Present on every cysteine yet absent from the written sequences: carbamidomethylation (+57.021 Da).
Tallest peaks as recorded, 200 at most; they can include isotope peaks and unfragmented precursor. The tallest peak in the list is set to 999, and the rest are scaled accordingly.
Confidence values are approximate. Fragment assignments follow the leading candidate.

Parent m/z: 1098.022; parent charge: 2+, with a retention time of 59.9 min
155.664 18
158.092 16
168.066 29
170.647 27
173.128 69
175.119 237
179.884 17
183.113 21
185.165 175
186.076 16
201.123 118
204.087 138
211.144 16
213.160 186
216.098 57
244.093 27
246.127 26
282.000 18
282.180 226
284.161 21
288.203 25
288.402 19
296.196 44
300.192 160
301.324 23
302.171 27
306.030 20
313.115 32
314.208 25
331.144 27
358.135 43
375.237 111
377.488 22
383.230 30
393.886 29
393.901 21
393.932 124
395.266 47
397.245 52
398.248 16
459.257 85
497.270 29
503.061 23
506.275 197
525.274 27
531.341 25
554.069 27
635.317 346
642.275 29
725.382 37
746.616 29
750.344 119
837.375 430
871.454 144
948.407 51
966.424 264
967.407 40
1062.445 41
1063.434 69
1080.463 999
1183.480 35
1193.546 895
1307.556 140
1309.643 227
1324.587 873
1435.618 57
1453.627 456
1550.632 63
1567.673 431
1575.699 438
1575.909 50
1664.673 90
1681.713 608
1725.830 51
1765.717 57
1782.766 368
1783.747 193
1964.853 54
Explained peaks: 175.119 is y1 +R, 288.203 is y2 +I, 375.237 is y3 +S, 506.275 is y4 +M, 635.317 is y5 +E, 750.344 is y6 +D, 837.375 is y7 +S, 966.424 is y8 +E, 1080.463 is y9 +N, 1193.546 is y10 +L, 1324.587 is y11 +M, 1453.627 is y12 +E, 1567.673 is y13 +N, 1681.713 is y14 +N, 1782.766 is y15 +T, 213.160 is b2 +VL, 300.192 is b3 +S, 871.454 is b8, 158.092 is y1-NH3, 948.407 is y8-H2O, 1062.445 is y9-H2O, 1063.434 is y9-NH3, 1307.556 is y11-NH3, 1435.618 is y12-H2O, 1550.632 is y13-NH3, 1964.853 is y17-H2O, 282.180 is b3-H2O, 395.266 is b4-H2O, 725.382 is b7-NH3, 185.165 is a2, 173.128 is LS-CO internal, 183.113 is LS-H2O internal, 201.123 is LS internal, 216.098 is TN internal, 244.093 is NE internal, 284.161 is SLT-H2O internal, 296.196 is LSL-H2O internal, 302.171 is SLT internal, 314.208 is LSL internal, 358.135 is NNE internal
Candidate peptides:
- VLSLTNNEMLNESDEMSIR, very strong
Formula: C89H151N25O35S2; Monoisotopic mass: 2194.0246 Da; Cleavages seen: 17 of 18; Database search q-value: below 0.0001; Neutral mass: 2194.029 Da; Residues the ladder does not order: V1-L2

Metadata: The biological material was derived from Schistosoma mansoni. The study maps the proteins of the esophagus and gut of adult Schistosoma mansoni to find vaccine candidates targeted by protective immunity. Dissected esophageal fragments and male heads were compared by shotgun proteomics with the posterior third of the male body, used as a reference proteome for relative quantification. Recorded for this sample: material: esophageal fragment; time: adult, 45 days after mouse infection. Proteolytic enzyme: trypsin.